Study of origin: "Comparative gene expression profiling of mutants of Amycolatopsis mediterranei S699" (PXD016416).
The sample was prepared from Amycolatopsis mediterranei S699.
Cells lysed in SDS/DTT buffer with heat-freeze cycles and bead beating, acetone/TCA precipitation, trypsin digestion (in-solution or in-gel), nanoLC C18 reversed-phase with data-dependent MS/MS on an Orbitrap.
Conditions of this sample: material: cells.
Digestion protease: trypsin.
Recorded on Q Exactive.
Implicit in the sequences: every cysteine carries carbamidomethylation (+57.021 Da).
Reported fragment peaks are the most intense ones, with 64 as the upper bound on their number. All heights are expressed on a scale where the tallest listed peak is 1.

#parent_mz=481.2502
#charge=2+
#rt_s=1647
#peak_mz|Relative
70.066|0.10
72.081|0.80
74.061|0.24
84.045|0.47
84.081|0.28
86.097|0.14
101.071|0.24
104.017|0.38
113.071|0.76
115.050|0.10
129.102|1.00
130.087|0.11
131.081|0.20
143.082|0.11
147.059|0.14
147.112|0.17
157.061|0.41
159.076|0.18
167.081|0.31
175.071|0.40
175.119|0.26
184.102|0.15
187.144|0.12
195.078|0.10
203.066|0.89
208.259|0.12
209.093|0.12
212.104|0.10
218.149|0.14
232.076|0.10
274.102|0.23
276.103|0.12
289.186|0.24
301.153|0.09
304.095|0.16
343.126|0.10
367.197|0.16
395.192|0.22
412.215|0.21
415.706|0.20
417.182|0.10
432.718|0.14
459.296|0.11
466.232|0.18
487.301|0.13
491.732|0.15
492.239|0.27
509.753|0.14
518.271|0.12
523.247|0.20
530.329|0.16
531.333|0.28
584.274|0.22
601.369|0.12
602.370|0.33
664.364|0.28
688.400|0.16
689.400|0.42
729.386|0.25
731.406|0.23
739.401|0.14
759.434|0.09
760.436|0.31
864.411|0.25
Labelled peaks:
147.112	y1 +K
218.149	y2 +A
289.186	y3 +A
459.296	y5 +AV
530.329	y6 +A
601.369	y7 +A
688.400	y8 +S
759.434	y9 +A
203.066	b2 +SD
274.102	b3 +A
129.102	y1-18
130.087	y1-17
343.126	b4-18
175.071	a2
72.081	Imm-V
84.081	Imm-K-17
Peptide call: SDASAAAVAAK - near certain
Formula: C39H68N12O16 | Error: -1.8 ppm | Intensity explained: 33% | Bonds covered: 8 of 10 | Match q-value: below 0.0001 | Protein match: Oxidoreductase (RAM_04735, A0A9R0NRR9) | Location: 33-43 | Species: Amycolatopsis mediterranei